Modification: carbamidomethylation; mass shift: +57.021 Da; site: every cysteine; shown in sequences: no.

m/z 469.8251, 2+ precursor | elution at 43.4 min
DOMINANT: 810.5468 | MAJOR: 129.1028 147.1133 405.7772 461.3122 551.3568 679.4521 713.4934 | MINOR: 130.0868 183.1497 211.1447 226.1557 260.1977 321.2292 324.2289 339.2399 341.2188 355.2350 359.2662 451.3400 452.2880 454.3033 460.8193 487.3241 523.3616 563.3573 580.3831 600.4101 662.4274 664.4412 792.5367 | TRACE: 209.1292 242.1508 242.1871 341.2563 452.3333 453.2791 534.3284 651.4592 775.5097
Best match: KPLLQVIK - 99%
Molecular formula: C45H83N11O10 | Calculated mass: 937.6324 Da | Mass error: +3.4 ppm | Share of listed intensity explained: 96% | Protein match: Transforming growth factor beta activator LRRC33 (NRROS, Q86YC3) | Position in protein: 676-683 | Species: Homo sapiens | Measured neutral mass: 937.636 Da
Fragment matches: y1-H2O 129.10, y1-NH3 130.09, y1 147.11, internal PL-CO 183.15, b2-NH3 209.13, internal PL 211.14, b2 226.16, internal LQ 242.15, y2-H2O 242.19, y2 260.20, b3-H2O 321.23, internal PLL 324.23, b3 339.24, internal LQV 341.22, y3-H2O 341.26, internal LLQ 355.24, y3 359.27, y7^2 405.78, internal PLLQ 452.29, internal LLQV 454.30, prec-H2O^2 460.82, prec-NH3^2 461.31, y4 487.32, internal PLLQV 551.36, b5-NH3 563.36, b5 580.38, y5 600.41, a6 651.46, b6-NH3 662.43, internal PLLQVI 664.44, b6 679.45, y6 713.49, b7-NH3 775.51, b7 792.54, y7 810.55

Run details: Organism of origin: Homo sapiens. Proteins were digested with trypsin. Ions fragmented via HCD.